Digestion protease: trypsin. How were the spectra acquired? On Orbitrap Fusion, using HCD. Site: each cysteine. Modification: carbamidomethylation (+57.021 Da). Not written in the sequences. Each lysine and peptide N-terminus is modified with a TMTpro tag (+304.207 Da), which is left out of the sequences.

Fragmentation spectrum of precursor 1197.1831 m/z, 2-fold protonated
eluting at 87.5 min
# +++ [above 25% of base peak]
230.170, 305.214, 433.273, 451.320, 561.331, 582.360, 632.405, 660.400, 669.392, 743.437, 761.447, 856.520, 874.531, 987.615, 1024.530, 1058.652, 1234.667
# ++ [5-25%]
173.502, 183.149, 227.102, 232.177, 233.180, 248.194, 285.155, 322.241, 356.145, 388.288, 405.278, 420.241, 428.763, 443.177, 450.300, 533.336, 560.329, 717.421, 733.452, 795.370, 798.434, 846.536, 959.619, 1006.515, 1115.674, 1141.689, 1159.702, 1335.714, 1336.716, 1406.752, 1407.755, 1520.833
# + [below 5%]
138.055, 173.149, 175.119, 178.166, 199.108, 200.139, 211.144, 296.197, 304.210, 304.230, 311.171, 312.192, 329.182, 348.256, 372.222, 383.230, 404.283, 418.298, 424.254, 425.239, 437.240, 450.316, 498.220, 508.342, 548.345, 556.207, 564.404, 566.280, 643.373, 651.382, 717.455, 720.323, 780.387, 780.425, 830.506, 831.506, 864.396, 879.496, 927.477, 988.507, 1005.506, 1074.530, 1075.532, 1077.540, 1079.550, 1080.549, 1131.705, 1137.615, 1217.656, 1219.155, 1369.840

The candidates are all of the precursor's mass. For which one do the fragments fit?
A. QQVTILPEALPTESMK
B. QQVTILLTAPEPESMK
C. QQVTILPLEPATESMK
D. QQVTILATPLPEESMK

Choice D (QQVTILATPLPEESMK). The b and y ions that match come to 11 for A, 13 for B, 11 for C and 19 for D.

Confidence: very high, 99%
Peaks accounted for: 451.320 is y1; 582.360 is y2; 669.392 is y3; 798.434 is y4; 927.477 is y5; 1024.530 is y6; 1137.615 is y7; 1234.667 is y8; 1335.714 is y9; 1406.752 is y10; 433.273 is b1; 561.331 is b2; 660.400 is b3; 761.447 is b4; 874.531 is b5; 987.615 is b6; 1058.652 is b7; 1159.702 is b8; 1369.840 is b10; 651.382 is y3-H2O; 780.425 is y4-H2O; 1006.515 is y6-H2O; 643.373 is b3-NH3; 743.437 is b4-H2O; 856.520 is b5-H2O; 1141.689 is b8-H2O; 405.278 is a1; 533.336 is a2; 632.405 is a3; 733.452 is a4; 846.536 is a5; 959.619 is a6; 1131.705 is a8; 183.149 is int PL-CO; 199.108 is int TP; 211.144 is int PL; 227.102 is int PE; 311.171 is int QVT-H2O; 312.192 is int TPL; 329.182 is int QVT; 356.145 is int PEE; 383.230 is int LATP; 437.240 is int PLPE; 443.177 is int PEES; 566.280 is int PLPEE; 305.214 is intact tag; 1336.716 is y9 13C; 1407.755 is y10 13C